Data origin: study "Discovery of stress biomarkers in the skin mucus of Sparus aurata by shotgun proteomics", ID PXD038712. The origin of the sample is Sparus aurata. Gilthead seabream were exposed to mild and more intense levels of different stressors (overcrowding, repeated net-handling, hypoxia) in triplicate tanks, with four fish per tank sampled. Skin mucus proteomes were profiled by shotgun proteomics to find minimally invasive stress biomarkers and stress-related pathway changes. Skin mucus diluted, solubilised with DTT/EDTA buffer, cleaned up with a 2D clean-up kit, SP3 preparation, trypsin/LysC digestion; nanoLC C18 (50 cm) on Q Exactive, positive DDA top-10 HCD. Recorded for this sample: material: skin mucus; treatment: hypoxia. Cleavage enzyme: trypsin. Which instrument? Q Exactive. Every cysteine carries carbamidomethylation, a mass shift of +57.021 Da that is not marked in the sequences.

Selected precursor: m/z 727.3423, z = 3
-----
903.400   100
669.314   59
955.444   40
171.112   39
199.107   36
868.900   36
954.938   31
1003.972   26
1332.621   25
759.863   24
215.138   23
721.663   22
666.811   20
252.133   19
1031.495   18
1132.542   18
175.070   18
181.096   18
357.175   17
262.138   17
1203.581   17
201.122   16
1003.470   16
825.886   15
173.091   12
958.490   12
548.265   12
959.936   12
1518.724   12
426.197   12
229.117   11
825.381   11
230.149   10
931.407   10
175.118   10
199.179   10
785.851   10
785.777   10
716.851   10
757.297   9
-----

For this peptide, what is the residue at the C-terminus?
Lysine (K)

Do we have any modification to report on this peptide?
No, none to report.

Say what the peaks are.
903.400 is y8; 669.314 is y19(3+); 955.444 is y18(2+) isotope; 171.112 is int PT-CO; 199.107 is int PT; 868.900 is y16(2+); 954.938 is y18(2+); 1003.972 is y19(2+) isotope; 1332.621 is y12; 759.863 is y14(2+); 721.663 is p-NH3(3+); 666.811 is y12(2+); 1031.495 is y9; 1132.542 is y10; 175.070 is b2; 181.096 is int PT-H2O; 357.175 is int SPTA; 262.138 is y2; 1203.581 is y11; 201.122 is int VE-CO; 1003.470 is y19(2+); 825.886 is y15(2+) isotope; 173.091 is int TA; 548.265 is y5; 959.936 is b19(2+); 1518.724 is y14; 426.197 is b5-H2O; 229.117 is int VE; 825.381 is y15(2+); 230.149 is int TK

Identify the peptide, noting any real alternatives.
SSPTASMSVEATKPEESAQDK [99%]